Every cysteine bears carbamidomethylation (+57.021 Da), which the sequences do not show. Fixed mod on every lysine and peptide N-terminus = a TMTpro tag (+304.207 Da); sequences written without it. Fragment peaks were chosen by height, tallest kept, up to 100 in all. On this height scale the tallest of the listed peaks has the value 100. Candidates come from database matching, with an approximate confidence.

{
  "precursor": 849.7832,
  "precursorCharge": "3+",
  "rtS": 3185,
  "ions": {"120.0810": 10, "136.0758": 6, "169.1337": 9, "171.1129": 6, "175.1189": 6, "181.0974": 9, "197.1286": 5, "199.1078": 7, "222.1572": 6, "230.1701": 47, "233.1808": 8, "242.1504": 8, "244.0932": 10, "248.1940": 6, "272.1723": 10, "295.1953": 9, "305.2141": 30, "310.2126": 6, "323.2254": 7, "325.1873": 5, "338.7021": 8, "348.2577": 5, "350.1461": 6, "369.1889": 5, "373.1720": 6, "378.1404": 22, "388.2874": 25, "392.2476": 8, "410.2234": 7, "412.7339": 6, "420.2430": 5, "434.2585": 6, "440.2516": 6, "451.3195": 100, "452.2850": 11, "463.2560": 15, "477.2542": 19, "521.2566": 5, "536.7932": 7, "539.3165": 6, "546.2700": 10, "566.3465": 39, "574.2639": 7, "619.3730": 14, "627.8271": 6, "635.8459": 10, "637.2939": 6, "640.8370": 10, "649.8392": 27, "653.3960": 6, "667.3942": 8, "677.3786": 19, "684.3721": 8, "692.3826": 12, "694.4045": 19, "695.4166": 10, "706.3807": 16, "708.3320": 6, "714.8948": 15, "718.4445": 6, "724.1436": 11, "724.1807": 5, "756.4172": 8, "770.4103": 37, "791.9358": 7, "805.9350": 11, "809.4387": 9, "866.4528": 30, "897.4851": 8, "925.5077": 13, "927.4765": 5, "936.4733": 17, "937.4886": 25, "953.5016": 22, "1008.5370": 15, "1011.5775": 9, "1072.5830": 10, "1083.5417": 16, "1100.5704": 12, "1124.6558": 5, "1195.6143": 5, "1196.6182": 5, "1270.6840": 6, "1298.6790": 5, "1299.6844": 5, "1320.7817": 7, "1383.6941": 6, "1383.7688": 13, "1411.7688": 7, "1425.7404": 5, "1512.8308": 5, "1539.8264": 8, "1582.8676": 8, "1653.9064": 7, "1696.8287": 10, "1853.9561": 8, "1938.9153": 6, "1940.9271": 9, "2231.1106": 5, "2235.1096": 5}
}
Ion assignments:
451.3195,y1 +K
566.3465,y2 +D
694.4045,y3 +Q
809.4387,y4 +D
866.4528,y5 +G
937.4886,y6 +A
1008.5370,y7 +A
452.2850,b1 +F
539.3165,b2 +S
695.4166,b3 +R
412.7339,b4²⁺ +E
953.5016,b5 +E
477.2542,b5²⁺
1100.5704,b6 +F
1298.6790,b8 +PT
649.8392,b8²⁺
1411.7688,b9 +L
706.3807,b9²⁺
1539.8264,b10 +Q
770.4103,b10²⁺
805.9350,b11²⁺ +A
1853.9561,b14 +AGD
927.4765,b14²⁺
677.3786,y3-NH3
338.7021,y3-H2O²⁺
936.4733,b5-NH3
1083.5417,b6-NH3
640.8370,b8-H2O²⁺
925.5077,a5
1072.5830,a6
1270.6840,a8
1383.7688,a9
171.1129,int. PT-CO
181.0974,int. PT-H2O
199.1078,int. PT
242.1504,int. LQ
244.0932,int. DQ
440.2516,int. PTLQ
120.0810,immonium F
305.2141,tag ion
1299.6844,b8+i
Proposed sequence: FSREEFPTLQAAGDQDK - 99%
Modifications: only the fixed ones; Calculated monoisotopic mass: 2546.3262 Da; Precursor mass error: +0.6 ppm; Explained intensity: 56%; Bonds covered: 15 of 16; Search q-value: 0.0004; Neutral mass: 2546.328 Da

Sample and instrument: The biological source of the sample is Rattus norvegicus. The peptides result from digestion with trypsin. MS2 spectra: HCD, acquired on Orbitrap Fusion.